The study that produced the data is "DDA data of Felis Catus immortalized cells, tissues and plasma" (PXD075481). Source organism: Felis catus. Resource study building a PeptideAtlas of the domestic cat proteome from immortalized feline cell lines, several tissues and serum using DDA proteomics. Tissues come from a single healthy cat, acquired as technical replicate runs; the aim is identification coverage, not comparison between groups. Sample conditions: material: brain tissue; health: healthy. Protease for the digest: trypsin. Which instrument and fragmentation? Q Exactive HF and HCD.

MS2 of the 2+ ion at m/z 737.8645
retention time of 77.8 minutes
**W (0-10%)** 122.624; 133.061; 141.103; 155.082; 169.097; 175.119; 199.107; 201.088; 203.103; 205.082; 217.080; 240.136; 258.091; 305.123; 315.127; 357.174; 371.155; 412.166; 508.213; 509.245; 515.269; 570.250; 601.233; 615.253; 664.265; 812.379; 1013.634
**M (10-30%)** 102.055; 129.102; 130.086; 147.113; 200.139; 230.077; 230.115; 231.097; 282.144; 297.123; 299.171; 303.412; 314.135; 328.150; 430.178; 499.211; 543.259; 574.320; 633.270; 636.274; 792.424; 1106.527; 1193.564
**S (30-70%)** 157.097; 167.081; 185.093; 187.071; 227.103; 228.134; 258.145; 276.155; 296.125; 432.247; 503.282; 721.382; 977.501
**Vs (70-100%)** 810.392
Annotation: 147.113 y1, 276.155 y2, 432.247 y4, 503.282 y5, 574.320 y6, 721.382 y7, 792.424 y8, 977.501 y10, 1106.527 y11, 1193.564 y12, 185.093 b2, 282.144 b3, 129.102 y1-H2O, 130.086 y1-NH3, 258.145 y2-H2O, 167.081 b2-H2O, 157.097 a2, 228.134 int. AGV, 296.125 int. PSE-H2O, 299.171 int. AAGV, 314.135 int. PSE, 315.127 int. EGQ, 357.174 int. AGVE, 371.155 int. PSEG, 499.211 int. PSEGQ, 570.250 int. PSEGQA, 102.055 immonium E
Ranking: {"[+42.0106]-AAPSEGQAFAAGVEK": "near certain"}
Intensity explained: 56%
Bond coverage: 11 of 14
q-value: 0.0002
From protein: Zinc finger C3HC-type containing 1 (ZC3HC1, A0ABI7WLL7)
Location: 2-16
Species: Felis catus
Precursor neutral mass: 1473.714 Da
Stretches of unproven order: A1-A2, G6-Q7, G12-V13